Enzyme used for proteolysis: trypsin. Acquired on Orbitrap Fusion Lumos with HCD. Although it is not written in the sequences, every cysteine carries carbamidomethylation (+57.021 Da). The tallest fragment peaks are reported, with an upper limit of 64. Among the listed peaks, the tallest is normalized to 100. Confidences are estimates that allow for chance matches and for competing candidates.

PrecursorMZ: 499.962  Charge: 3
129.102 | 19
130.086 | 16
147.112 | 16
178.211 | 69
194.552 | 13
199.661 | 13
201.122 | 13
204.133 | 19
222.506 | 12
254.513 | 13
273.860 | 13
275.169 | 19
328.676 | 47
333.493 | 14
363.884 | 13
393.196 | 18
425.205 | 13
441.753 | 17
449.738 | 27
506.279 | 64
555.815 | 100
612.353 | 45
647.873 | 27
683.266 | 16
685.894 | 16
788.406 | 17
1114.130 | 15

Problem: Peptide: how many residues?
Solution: Residues: 13.

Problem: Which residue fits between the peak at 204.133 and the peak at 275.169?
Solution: A residue mass of 71.037, that of alanine (A), matches the observed gap of 71.036.

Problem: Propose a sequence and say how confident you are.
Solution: IRRDDEIIVIAGK (0.99)

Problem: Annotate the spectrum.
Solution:
| m/z | ion |
|---|---|
| 147.112 | y1+ |
| 204.133 | y2+ |
| 275.169 | y3+ |
| 328.676 | b5++ |
| 393.196 | b6++ |
| 449.738 | b7++ |
| 506.279 | b8++ |
| 555.815 | b9++ |
| 612.353 | b10++ |
| 647.873 | b11++ |
| 129.102 | y1-H2O+ |
| 130.086 | y1-NH3+ |